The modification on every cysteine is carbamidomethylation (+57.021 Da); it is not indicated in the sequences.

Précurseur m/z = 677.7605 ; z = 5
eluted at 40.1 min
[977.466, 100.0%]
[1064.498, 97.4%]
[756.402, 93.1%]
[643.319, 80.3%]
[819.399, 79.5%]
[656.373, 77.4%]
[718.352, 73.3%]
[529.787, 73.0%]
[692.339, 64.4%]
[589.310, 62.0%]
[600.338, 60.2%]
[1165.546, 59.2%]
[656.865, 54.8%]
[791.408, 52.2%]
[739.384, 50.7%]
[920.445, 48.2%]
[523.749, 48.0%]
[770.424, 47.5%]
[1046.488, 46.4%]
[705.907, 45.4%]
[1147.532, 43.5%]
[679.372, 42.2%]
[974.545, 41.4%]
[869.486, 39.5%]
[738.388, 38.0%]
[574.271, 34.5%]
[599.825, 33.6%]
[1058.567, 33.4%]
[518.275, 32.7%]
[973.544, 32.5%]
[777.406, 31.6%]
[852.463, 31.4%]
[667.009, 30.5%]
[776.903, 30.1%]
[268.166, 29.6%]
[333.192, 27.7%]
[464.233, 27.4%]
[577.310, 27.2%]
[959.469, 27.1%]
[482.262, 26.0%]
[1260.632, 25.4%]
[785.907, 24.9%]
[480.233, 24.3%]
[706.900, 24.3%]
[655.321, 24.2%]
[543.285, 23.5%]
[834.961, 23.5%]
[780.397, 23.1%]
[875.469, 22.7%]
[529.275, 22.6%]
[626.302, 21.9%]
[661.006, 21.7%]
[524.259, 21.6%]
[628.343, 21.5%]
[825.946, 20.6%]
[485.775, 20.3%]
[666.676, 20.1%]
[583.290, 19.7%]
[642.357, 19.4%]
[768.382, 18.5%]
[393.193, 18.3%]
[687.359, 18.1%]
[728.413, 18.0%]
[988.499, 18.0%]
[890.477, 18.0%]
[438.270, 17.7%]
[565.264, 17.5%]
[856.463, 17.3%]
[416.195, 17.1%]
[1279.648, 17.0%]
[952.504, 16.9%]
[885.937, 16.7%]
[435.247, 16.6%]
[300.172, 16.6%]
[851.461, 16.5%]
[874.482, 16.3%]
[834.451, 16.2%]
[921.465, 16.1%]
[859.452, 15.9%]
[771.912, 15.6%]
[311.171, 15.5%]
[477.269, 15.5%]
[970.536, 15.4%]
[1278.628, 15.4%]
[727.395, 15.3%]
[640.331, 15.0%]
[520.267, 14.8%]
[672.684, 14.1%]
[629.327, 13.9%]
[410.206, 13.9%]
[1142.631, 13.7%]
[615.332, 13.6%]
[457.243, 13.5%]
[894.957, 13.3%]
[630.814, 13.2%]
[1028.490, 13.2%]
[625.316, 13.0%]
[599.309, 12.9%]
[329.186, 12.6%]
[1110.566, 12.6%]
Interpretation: RPEATSKVEELATGTFQEVILDRVDPAGVTR
Est. probability: 90%
Alternatives: nothing close
Chemical formula: C146H242N42O50; Mass error: -0.7 ppm; Matched intensity: 19%; Backbone bonds with an ion: 10 of 30; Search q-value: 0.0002; Source protein: oxoglutarate dehydrogenase (succinyl-transferring) (HNV28_35180, A0A7Y4IQK5); Position in protein: 807-837; Species: Myxococcus xanthus; Neutral mass: 3383.766 Da; Stretches of unproven order: R1-K7, E9-T15, Q17-E18, R23-D25, P26-R31
Ion assignments:
ion	m/z
y6	600.338
y9	970.536
y9(2+)	485.775
y10(2+)	543.285
y11(2+)	599.825
y12(2+)	656.373
y13(2+)	705.907
y15(2+)	834.451
b7	770.424
b8	869.486
b8(2+)	435.247
b15(2+)	785.907
b16(2+)	859.452
y9-17(2+)	477.269
y15-17(2+)	825.946
b8-18	851.461
b8-17	852.463
b15-18(2+)	776.903
b15-17(2+)	777.406
Probably co-isolated: INTQWLLTSGTTEANAWK (3+), giving y2 333.192, b4 457.243, y4 518.275, y5 589.310, b5 643.319, y6 718.352, b6 756.402, y7 819.399, y8 920.445, y9 977.466, y10 1064.498, y11 1165.546, y12 1278.628

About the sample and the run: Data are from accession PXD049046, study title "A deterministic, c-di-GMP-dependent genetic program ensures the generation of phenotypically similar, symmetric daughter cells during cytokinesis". Sampled organism(s): Myxococcus xanthus. Conditions of this sample: material: cells; treatment: biotin 100 µM and cephalexin 35 µg/ml; time: 4 h; medium: 1% CTT liquid medium; extract: streptavidin enrichment of biotinylated proteins, on-bead tryptic digest. Enzyme: trypsin. Fragmentation by HCD; spectra measured on Orbitrap Exploris 480.